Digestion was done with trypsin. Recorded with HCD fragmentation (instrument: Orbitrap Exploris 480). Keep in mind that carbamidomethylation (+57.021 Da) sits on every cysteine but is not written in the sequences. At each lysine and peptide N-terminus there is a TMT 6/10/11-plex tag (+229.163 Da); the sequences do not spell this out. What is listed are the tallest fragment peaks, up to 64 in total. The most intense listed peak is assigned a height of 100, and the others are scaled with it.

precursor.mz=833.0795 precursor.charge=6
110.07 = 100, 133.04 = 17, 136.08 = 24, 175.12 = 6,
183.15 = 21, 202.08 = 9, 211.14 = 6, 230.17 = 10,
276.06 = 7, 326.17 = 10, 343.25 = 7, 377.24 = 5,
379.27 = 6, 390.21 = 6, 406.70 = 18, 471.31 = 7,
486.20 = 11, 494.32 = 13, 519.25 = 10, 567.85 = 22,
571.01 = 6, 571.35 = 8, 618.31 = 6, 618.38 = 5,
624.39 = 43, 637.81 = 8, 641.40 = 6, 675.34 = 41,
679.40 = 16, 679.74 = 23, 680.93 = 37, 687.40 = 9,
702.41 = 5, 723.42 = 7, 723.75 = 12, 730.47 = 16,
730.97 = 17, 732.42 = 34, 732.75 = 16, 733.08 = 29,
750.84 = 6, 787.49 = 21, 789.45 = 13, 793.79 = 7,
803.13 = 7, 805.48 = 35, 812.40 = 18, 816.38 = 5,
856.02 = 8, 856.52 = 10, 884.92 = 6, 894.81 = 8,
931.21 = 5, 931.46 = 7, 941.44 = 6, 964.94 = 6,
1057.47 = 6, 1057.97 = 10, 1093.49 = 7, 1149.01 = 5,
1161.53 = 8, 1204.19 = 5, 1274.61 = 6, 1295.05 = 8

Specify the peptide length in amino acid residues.
Its length is 39 residues.

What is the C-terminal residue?
Arginine, i.e. R.

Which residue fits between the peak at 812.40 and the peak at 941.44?
That is a gap of 129.04, so it matches glutamate (E) (residue mass 129.04).

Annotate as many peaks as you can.
175.12  y_1 +R
390.21  y_3 +NT
519.25  y_4 +E
618.31  y_5 +V
675.34  y_6 +G
812.40  y_7 +H
406.70  y_7^2
941.44  y_8 +E
1161.53  y_10 +GY
1274.61  y_11 +L
637.81  y_11^2
1057.47  y_18^2
379.27  b_3^2 +KAV
494.32  b_5^2 +TE
567.85  b_6^2 +F
624.39  b_7^2 +L
680.93  b_8^2 +L
730.47  b_9^2 +V
787.49  b_10^2 +N
856.02  b_11^2 +H
571.01  b_11^3
679.40  b_14^3 +PLD
732.75  b_15^3 +C
750.84  y_13-NH3^2
183.15  int. PL-CO
211.14  int. PL
276.06  int. DC
326.17  int. PLD
486.20  int. PLDC
110.07  H immonium
133.04  C(cam) immonium
136.08  Y immonium
230.17  tag ion
571.35  b_11^3 M+1
679.74  b_14^3 M+1
730.97  b_9^2 M+1
733.08  b_15^3 M+1
856.52  b_11^2 M+1
1057.97  y_18^2 M+1

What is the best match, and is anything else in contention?
KAVTEFLLVNHPLDCPICDQAGECHLQDLGYEHGVENTR [0.99]

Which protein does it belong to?
2Fe-2S iron-sulfur cluster binding domain-containing protein (EU348_14180, A0A411DPI6, Chryseobacterium indologenes), residues 102 to 140 (shared; other genes: 1).

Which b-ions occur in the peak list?
b3, b5, b6, b7, b8, b9, b10, b11, b14 and b15.

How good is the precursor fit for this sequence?
The mass error is -0.6 ppm, as the calculated m/z is 833.0800.